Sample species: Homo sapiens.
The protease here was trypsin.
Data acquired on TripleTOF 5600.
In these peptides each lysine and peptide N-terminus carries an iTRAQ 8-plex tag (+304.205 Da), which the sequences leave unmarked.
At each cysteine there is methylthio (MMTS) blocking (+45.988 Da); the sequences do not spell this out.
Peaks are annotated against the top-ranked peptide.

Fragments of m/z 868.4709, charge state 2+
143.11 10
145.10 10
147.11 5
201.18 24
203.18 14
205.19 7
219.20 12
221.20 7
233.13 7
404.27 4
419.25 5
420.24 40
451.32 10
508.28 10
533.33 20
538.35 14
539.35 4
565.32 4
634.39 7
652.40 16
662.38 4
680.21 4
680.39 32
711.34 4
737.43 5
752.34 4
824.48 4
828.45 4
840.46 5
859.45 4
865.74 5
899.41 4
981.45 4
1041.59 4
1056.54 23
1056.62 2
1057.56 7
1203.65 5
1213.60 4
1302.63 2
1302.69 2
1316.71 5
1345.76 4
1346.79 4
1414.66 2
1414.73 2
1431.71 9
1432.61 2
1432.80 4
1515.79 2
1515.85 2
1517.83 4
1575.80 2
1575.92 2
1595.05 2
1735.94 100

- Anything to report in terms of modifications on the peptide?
  Negative.

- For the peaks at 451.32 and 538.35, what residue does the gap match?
  Delta = 87.03; match: serine (S) (residue mass 87.03).

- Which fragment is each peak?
  * 451.32 = y1 +K
* 538.35 = y2 +S
* 1316.71 = y8
* 420.24 = b1 +D
* 533.33 = b2 +L
* 680.39 = b3 +F
* 662.38 = b3-H2O
* 652.40 = a3
* 1735.94 = parent

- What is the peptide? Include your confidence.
  DLFPYEESK [98%]

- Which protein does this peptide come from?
  Hepatoma-derived growth factor (HDGF, P51858), residues 62 to 70.